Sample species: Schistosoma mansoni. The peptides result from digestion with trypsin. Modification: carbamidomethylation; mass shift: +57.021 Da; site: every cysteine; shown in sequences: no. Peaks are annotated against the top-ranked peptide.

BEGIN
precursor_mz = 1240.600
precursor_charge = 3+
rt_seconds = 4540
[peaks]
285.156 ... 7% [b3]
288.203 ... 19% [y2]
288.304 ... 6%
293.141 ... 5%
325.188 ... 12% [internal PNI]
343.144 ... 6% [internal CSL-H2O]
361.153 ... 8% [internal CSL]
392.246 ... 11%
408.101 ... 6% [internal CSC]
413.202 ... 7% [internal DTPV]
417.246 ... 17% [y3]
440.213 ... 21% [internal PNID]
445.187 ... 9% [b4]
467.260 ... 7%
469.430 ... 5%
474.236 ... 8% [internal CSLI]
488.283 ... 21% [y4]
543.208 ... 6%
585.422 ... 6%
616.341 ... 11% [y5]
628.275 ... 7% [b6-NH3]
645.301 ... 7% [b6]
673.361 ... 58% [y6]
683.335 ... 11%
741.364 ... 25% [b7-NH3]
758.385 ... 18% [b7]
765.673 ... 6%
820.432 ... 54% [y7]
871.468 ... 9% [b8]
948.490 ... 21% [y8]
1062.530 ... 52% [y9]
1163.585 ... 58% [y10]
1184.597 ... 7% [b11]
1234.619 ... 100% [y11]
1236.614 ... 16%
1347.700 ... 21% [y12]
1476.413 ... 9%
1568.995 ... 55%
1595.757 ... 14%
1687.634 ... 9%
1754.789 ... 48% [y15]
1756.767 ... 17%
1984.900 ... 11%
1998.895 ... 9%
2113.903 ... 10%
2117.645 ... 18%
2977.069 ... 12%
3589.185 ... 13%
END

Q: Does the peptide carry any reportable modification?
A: None to report.

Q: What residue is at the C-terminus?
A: R (arginine).

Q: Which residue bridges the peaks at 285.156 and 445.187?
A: They sit 160.031 apart, and that matches cysteine (C) with carbamidomethylation (residue mass 160.031).

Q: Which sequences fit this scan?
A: ANVCSLILDTPVPNIDSGVCSCIATNQFGQAELR
P(correct): 0.99

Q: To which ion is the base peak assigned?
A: m/z 1234.619 is due to y11, that is, the last 11 residues (ATNQFGQAELR), charge 1+.

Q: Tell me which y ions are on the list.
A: y2, y3, y4, y5, y6, y7, y8, y9, y10, y11, y12 and y15.

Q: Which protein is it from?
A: Nesprin-1 (A0A5K4FED1), residues 3073 to 3106 (not unique: other genes encoding it, 2).